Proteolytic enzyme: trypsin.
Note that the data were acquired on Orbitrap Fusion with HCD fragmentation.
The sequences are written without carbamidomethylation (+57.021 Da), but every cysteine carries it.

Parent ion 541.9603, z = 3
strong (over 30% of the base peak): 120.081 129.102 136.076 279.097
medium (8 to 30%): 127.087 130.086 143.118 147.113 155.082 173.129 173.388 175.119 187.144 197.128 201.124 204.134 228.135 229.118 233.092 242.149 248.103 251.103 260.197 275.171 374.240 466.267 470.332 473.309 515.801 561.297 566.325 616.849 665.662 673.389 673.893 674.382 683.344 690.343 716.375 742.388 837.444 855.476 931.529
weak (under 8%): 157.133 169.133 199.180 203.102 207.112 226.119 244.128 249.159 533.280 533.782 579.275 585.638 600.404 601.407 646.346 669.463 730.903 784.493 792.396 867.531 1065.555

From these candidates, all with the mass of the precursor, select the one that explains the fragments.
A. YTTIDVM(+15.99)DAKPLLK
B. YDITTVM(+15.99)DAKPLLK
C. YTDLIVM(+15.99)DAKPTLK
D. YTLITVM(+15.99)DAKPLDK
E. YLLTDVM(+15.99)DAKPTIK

Answer: B, YDITTVM(+15.99)DAKPLLK. Matched fragment ions of the b and y series: 10 for A, 14 for B, 4 for C, 2 for D and 3 for E.

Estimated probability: 99%
Fragment assignments: 129.102 is y1-H2O, 130.086 is y1-NH3, 136.076 is immonium Y, 147.113 is y1, 187.144 is y3 2+, 251.103 is a2, 260.197 is y2, 279.097 is b2, 466.267 is y8 2+, 470.332 is y4, 515.801 is y9 2+, 566.325 is y10 2+, 616.849 is y11 2+, 669.463 is y6, 673.389 is y12 2+, 673.893 is y12 2+ iso1, 730.903 is y13 2+, 784.493 is y7, 867.531 is y8-CH4SO, 931.529 is y8